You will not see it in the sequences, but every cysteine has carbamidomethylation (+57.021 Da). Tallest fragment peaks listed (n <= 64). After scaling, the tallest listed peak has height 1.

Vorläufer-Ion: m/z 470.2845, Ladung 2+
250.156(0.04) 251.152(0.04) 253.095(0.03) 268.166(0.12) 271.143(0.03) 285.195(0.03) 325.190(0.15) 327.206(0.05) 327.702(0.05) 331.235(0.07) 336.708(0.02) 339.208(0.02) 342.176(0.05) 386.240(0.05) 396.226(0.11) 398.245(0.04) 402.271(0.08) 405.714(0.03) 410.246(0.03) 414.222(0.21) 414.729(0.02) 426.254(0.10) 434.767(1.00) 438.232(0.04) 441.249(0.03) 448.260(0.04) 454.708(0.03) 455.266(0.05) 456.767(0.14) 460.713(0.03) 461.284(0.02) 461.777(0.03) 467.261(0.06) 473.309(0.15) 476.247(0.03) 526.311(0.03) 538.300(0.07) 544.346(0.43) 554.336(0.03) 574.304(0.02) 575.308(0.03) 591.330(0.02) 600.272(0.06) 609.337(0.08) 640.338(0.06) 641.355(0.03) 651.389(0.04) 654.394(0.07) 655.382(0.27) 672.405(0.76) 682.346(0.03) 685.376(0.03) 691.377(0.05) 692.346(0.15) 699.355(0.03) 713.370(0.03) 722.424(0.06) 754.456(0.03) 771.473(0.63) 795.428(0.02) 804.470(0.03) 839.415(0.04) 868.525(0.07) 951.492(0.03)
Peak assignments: 331.235 -> y3 +LAK, 402.271 -> y4 +A, 473.309 -> y5 +A, 544.346 -> y6 +A, 672.405 -> y7 +Q, 336.708 -> y7 2+, 771.473 -> y8 +V, 386.240 -> y8 2+, 868.525 -> y9 +P, 434.767 -> y9 2+, 268.166 -> b3 +APV, 396.226 -> b4 +Q, 467.261 -> b5 +A, 538.300 -> b6 +A, 609.337 -> b7 +A, 722.424 -> b8 +L, 655.382 -> y7-NH3, 426.254 -> y9-NH3 2+, 250.156 -> b3-H2O, 591.330 -> b7-H2O, 461.284 -> p-H2O 2+, 461.777 -> p-NH3 2+, 271.143 -> int(QAA), 325.190 -> int(PVQ), 327.206 -> int(AAAL), 342.176 -> int(QAAA)
Candidates:
- APVQAAALAK: confident
Mods: none
Formula: C42H74N12O12
Precursor error: -0.5 ppm
Explained intensity: 73%
Backbone bonds with an ion: 8 of 9
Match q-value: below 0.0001
Protein: PilZ domain-containing protein (MXAN_2649, Q1D905)
Protein positions: 25-34
Neutral mass: 938.554 Da
Order taken from the database: A9-K10

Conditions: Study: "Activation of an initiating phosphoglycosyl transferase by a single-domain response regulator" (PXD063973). The sample material stems from Myxococcus xanthus DK 1622. The study asks how the phosphorylated single-domain response regulator EpsW activates exopolysaccharide biosynthesis in Myxococcus xanthus. It compares whole-cell proteomes of an epsW deletion mutant and wild type, and uses MiniTurbo proximity labelling (mTurbo-EpsW versus an sfGFP-mTurbo control) in wild type, difE and difD difG mutant backgrounds to find EpsW interaction partners. The sample: strain: DK1622 background; material: cells. Enzyme used for proteolysis: trypsin. Acquisition: HCD on Orbitrap Exploris 480.